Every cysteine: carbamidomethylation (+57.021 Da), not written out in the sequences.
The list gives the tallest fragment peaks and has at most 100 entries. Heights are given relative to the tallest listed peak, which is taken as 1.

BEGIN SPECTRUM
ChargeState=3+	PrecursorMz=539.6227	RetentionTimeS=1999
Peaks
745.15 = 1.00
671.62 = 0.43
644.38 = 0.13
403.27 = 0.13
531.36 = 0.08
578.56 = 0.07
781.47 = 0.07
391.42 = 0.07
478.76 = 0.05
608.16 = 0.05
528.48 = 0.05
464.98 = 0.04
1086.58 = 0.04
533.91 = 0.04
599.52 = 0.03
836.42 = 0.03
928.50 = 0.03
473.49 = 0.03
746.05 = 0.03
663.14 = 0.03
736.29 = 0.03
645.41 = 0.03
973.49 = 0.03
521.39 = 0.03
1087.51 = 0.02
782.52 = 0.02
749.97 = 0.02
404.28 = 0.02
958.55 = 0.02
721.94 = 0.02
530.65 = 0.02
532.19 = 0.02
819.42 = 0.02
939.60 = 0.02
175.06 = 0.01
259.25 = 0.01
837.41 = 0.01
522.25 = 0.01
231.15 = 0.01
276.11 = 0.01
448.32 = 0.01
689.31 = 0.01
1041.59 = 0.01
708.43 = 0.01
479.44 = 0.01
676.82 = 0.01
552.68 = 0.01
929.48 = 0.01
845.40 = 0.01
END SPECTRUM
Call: KFWNLFHLQPMR
Reliability: probable, 95%
Error: +1.0 ppm | Bond coverage: 9 of 11 | Precursor neutral mass: 1615.846 Da | Order not fixed by the main ion series: P10-R12
Assignments: 403.27 (y3) | 531.36 (y4) | 644.38 (y5) | 781.47 (y6) | 391.42 (y6^2) | 928.50 (y7) | 464.98 (y7^2) | 1041.59 (y8) | 521.39 (y8^2) | 578.56 (y9^2) | 671.62 (y10^2) | 745.15 (y11^2) | 836.42 (b6) | 973.49 (b7) | 1086.58 (b8) | 404.28 (y3+i) | 532.19 (y4+i) | 645.41 (y5+i) | 782.52 (y6+i) | 837.41 (b6+i) | 929.48 (y7+i) | 1087.51 (b8+i)

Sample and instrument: Organism of origin: Arabidopsis thaliana. The study examines autophosphorylation sites of recombinant Arabidopsis phototropin2 (Phot2). Wild-type Phot2 or a kinase-dead derivative (Phot2-DN) was incubated with ATP under different conditions, such as blue light or darkness, and then analysed for phosphorylation. Recorded for this sample: material: recombinant phototropin2 protein. Proteins were proteolysed with trypsin. Data were collected with CID fragmentation on LTQ Orbitrap. The fragment scans are low resolution (about ±0.5 m/z).